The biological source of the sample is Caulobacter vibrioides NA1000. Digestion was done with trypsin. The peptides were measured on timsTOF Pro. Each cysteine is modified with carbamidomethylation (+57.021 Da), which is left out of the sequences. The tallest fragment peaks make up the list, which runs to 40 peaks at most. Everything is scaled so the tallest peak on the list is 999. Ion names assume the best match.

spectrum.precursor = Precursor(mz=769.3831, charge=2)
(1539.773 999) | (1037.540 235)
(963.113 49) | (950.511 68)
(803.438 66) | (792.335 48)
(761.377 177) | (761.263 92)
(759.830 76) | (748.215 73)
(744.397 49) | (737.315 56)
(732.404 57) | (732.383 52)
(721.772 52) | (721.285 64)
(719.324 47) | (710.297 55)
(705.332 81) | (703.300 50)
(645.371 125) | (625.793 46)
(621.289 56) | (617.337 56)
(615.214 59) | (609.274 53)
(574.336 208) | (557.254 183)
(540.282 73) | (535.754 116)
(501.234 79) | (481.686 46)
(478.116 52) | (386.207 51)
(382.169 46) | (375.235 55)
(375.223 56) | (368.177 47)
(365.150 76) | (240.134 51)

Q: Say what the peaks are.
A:
375.235: y3
574.336: y5
645.371: y6
732.404: y7
803.438: y8
950.511: y9
1037.540: y10
705.332: y13^2
386.207: b3
501.234: b4
625.793: b12^2
240.134: b2-H2O

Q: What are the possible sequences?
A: KEQDSFASAAQSLR
Assignment confidence: confident

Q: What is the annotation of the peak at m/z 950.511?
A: The ion observed at m/z 950.511 is y9. It represents the last 9 residues (FASAAQSLR), charge 1+.